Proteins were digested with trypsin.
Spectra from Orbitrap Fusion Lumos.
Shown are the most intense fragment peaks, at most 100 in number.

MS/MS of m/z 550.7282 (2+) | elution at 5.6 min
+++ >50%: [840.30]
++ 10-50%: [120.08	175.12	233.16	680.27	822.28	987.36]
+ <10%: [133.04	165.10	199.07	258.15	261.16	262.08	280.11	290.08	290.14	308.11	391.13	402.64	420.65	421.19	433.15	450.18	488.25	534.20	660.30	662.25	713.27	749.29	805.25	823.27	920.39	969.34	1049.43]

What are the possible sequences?
LFC[Carbamidomethyl]ETC[Carbamidomethyl]DR
Confidence in the match: 99%

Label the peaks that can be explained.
[(840.30, "y6"), (233.16, "a2"), (120.08, "F immonium"), (680.27, "y5"), (987.36, "y7"), (175.12, "y1"), (822.28, "y6-H2O"), (133.04, "C(cam) immonium"), (261.16, "b2"), (450.18, "y3"), (420.65, "y6++"), (662.25, "y5-H2O"), (823.27, "y6-NH3"), (290.08, "int C[Carbamidomethyl]E"), (262.08, "int TC[Carbamidomethyl]"), (308.11, "int FC[Carbamidomethyl]"), (433.15, "y3-NH3"), (290.14, "y2"), (391.13, "int C[Carbamidomethyl]ET"), (534.20, "y4-NH3"), (280.11, "int FC[Carbamidomethyl]-CO"), (421.19, "b3")]

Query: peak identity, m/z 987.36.
The annotation at m/z 987.36 is y7, which stands for the last 7 residues (FCETCDR), charge 1+.

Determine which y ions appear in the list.
y1, y2, y3, y5, y6 and y7.